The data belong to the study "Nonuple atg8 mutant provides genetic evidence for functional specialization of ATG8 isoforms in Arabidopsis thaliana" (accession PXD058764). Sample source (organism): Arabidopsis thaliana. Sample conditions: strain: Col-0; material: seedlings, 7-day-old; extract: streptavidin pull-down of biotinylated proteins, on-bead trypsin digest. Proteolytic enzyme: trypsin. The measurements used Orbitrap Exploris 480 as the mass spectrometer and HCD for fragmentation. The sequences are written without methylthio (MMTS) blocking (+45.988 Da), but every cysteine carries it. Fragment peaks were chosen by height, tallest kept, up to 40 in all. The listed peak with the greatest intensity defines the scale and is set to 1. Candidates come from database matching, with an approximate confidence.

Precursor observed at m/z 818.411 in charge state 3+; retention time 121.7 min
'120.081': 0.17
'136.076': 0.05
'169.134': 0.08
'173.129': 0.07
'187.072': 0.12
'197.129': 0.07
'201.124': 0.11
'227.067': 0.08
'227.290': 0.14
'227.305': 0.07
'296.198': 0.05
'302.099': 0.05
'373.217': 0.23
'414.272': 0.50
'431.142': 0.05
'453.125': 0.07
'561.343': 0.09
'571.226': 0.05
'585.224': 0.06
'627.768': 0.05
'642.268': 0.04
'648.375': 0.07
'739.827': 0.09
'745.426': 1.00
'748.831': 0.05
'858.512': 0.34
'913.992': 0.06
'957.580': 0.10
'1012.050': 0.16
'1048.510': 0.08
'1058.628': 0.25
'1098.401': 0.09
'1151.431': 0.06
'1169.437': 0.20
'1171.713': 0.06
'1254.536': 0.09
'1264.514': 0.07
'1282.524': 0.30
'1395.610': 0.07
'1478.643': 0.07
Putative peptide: EDGEPVGYNDALITVLPSFPGIK and a sodium ion in place of a proton (+21.982 Da), position not fixed by the fragments
Estimated probability: 90%
Observed mass: 2452.211 Da
Matched peaks: 414.272 = y4; 561.343 = y5 +F; 648.375 = y6 +S; 745.426 = y7 +P; 373.217 = y7++; 858.512 = y8 +L; 957.580 = y9 +V; 1058.628 = y10 +T; 1171.713 = y11 +I; 913.992 = y17++; 1012.050 = y19++ +PV; 302.099 = b3 +EDG; 431.142 = b4 +E; 1098.401 = b10; 1169.437 = b11 +A; 1282.524 = b12 +L; 1395.610 = b13 +I; 227.067 = b2-H2O; 1151.431 = b11-H2O; 1264.514 = b12-H2O; 1478.643 = b14-H2O; 1254.536 = a12; 169.134 = PV-CO internal; 173.129 = TV-CO internal; 187.072 = GE internal; 197.129 = PV internal; 201.124 = TV internal; 120.081 = imm F; 136.076 = imm Y